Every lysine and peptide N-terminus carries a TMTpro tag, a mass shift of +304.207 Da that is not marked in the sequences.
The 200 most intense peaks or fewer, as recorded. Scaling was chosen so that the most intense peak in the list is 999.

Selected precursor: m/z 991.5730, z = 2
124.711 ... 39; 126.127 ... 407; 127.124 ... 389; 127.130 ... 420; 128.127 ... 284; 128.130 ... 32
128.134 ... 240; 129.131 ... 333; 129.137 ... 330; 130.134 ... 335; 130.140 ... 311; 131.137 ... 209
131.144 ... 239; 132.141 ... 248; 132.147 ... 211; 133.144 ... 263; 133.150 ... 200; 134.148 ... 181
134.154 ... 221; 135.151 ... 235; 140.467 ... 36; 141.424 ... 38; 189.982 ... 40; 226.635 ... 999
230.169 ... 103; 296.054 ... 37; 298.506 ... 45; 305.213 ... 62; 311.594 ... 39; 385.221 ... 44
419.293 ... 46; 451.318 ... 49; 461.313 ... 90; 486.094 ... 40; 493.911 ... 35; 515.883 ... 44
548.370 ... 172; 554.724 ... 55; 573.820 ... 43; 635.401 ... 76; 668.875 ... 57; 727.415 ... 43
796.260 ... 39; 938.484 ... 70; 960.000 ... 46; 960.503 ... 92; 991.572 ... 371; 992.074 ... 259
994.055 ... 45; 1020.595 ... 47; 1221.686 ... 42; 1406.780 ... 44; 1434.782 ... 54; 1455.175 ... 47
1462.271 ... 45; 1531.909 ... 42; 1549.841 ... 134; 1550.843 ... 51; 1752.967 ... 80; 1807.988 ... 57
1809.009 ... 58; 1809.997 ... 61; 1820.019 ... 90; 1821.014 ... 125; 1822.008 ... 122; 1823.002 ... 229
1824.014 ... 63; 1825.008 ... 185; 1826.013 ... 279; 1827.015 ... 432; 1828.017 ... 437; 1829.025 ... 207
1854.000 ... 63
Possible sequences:
1. RPWYIQGAASPK | high
Modified residues: only the fixed ones; Chemical formula: C80[13C]14H146N20[15N]4O22; Bonds covered: 5 of 11; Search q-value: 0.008; Protein: Voltage-dependent calcium channel subunit alpha-2/delta-1 (Cacna2d1, O08532); Residues: 241-252; Organism: Mus musculus; Observed mass: 1981.131 Da; Residues whose order the peaks leave open: P2-I5, Q6-A9
Fragment assignments:
451.318,y1
548.370,y2
635.401,y3
461.313,b1
1020.595,b5
1434.782,b10
1406.780,y10-H2O
727.415,b3-NH3
991.572,precursor²⁺
305.213,intact tag
126.127,reporter
127.124,reporter
127.130,reporter
128.127,reporter
128.130,reporter
128.134,reporter
129.131,reporter
129.137,reporter
130.134,reporter
130.140,reporter
131.137,reporter
131.144,reporter
132.141,reporter
132.147,reporter
133.144,reporter
133.150,reporter
134.148,reporter
134.154,reporter
135.151,reporter
992.074,precursor²⁺ isotope

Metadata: The specimen is from Mus musculus. For digestion, trypsin was used. Precursors were fragmented using HCD; instrument: Orbitrap Exploris 480.